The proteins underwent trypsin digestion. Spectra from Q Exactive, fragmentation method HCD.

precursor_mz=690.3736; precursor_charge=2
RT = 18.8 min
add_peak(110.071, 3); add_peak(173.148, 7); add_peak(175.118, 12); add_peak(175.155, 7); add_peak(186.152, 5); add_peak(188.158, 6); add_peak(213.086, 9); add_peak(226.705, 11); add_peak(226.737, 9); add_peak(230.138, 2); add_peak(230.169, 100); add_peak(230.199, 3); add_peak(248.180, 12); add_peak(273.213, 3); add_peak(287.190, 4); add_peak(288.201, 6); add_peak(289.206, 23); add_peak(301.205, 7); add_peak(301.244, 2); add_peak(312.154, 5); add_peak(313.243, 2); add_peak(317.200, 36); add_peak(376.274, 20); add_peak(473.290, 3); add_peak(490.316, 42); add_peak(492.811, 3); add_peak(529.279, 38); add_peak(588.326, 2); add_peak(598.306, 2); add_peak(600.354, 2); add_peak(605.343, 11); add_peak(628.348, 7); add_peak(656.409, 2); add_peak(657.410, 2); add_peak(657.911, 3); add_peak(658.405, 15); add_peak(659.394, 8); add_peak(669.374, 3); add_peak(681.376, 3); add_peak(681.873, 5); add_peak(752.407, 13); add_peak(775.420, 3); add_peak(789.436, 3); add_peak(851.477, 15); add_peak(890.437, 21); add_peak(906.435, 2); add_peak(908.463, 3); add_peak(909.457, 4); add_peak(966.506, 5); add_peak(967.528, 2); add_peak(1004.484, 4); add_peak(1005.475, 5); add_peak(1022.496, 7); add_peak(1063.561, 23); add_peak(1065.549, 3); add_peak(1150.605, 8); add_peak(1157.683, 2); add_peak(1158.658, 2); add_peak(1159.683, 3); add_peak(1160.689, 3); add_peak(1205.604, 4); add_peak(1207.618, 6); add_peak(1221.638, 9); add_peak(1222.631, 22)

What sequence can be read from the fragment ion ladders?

The precursor is at m/z 690.3736, its charge is 2+, and its neutral mass is 1378.733 Da.

y ladder, read from the C-terminal end, beginning with water plus a proton (19.018):
y1 376.274: +357.256 = K(+229.16)
y2 490.316: +114.042 = N
y3 605.343: +115.027 = D
y4 752.407: +147.064 = F
y5 851.477: +99.070 = V
y6 966.506: +115.029 = D
y7 1063.561: +97.055 = P
From the final y ion to the whole peptide (MH+): 316.18 = S with the terminal +229.16

We read the b series from the N-terminus, starting from a proton (1.007):
b1 317.200: +316.193 = S with the terminal +229.16
b3 529.279: +212.079 = possibly D + P (order not shown)
b4 628.348: +99.069 = V
b5 775.420: +147.072 = F
b6 890.437: +115.017 = D
b7 1004.484: +114.047 = N
Going from the last b ion to the whole peptide (MH+ minus water): 357.25 = K(+229.16)

The peptide that matches is (tmt)-SPDVFDNK(tmt), with a calculated mass of 1378.750 Da.

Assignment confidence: strong
Fragment ions:
- 213.09: internal-PD
- 230.17: cleaved tag
- 289.21: a1+
- 312.15: internal-PDV
- 317.20: b1+
- 376.27: y1+
- 473.29: y2-NH3+
- 490.32: y2+
- 529.28: b3+
- 600.35: a4+
- 605.34: y3+
- 628.35: b4+
- 681.38: precursor-H2O++
- 681.87: precursor-H2O++ 13C
- 752.41: y4+
- 775.42: b5+
- 851.48: y5+
- 890.44: b6+
- 966.51: y6+
- 1004.48: b7+
- 1005.48: b7+ 13C
- 1063.56: y7+